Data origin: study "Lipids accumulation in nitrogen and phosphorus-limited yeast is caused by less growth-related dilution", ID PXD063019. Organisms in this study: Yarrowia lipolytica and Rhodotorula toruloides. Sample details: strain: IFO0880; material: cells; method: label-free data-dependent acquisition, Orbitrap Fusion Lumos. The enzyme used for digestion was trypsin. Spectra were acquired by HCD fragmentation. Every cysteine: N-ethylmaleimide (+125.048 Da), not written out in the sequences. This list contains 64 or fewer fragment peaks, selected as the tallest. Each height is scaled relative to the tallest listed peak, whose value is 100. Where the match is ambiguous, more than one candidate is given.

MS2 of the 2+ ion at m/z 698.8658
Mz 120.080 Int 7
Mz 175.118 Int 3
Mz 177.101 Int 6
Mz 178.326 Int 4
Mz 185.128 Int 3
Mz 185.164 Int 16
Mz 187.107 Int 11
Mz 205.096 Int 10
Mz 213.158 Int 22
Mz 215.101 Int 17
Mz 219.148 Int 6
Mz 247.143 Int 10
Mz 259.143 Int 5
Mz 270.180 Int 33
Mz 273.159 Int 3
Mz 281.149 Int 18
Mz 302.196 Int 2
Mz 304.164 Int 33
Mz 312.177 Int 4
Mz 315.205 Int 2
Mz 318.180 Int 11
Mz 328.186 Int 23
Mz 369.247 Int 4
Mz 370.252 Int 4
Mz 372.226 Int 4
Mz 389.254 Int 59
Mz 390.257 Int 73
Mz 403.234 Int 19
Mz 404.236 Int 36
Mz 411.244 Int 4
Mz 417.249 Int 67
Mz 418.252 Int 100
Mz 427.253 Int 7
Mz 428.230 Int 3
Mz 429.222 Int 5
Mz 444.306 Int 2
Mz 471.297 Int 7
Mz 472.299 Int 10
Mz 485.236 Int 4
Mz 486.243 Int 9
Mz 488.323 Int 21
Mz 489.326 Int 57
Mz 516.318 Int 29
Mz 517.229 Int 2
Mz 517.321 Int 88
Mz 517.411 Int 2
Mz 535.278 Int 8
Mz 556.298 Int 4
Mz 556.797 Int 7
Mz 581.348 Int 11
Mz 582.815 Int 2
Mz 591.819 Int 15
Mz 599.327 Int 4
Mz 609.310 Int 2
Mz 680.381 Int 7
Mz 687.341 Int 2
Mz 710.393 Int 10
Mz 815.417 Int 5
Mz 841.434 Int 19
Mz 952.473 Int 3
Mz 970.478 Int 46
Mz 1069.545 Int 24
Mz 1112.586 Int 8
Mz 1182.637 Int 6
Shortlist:
1) DVLVEMEGLVHR, probability 99%
Formula: C60H101N17O19S | Theoretical neutral mass: 1395.7180 Da | Intensity explained: 24% | Residues the ladder does not order: D1-V2, G8-L9
What each peak is:
  175.118 y1
  187.107 a2
  215.101 b2
  270.180 int(GLV)
  312.177 y2
  328.186 b3
  411.244 y3
  427.253 b4
  535.278 y9(2+)
  556.298 b5
  581.348 y5
  582.815 y10-H2O(2+)
  591.819 y10(2+)
  687.341 b6
  710.393 y6
  841.434 y7
  952.473 y8-H2O
  970.478 y8
  1069.545 y9
  1182.637 y10